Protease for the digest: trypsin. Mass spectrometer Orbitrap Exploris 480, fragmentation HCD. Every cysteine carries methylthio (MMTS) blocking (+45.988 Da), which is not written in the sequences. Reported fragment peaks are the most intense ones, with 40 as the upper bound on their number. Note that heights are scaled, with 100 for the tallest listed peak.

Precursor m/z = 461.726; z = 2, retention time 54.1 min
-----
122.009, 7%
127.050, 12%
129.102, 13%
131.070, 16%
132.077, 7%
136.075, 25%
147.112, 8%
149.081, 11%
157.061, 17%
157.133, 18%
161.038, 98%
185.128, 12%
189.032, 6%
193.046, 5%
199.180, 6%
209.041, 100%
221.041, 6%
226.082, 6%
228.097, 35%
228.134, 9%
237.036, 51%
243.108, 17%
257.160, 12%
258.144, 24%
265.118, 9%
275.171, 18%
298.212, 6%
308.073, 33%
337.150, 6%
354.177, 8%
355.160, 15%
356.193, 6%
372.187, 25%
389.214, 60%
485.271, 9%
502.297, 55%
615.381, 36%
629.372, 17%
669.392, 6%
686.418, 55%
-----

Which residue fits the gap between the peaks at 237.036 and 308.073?
Difference 71.037, in line with alanine (A) (residue mass 71.037).

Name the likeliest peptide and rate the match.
{"SCALINQK": "99%"}

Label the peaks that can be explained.
147.11,y1
275.17,y2
389.21,y3
502.30,y4
615.38,y5
686.42,y6
237.04,b2
308.07,b3
129.10,y1-18
257.16,y2-18
258.14,y2-17
372.19,y3-17
485.27,y4-17
669.39,y6-17
209.04,a2
157.13,AL-28 internal
185.13,AL internal
193.05,CA-28 internal
221.04,CA internal
228.13,IN internal
243.11,NQ internal
298.21,ALI internal
356.19,INQ internal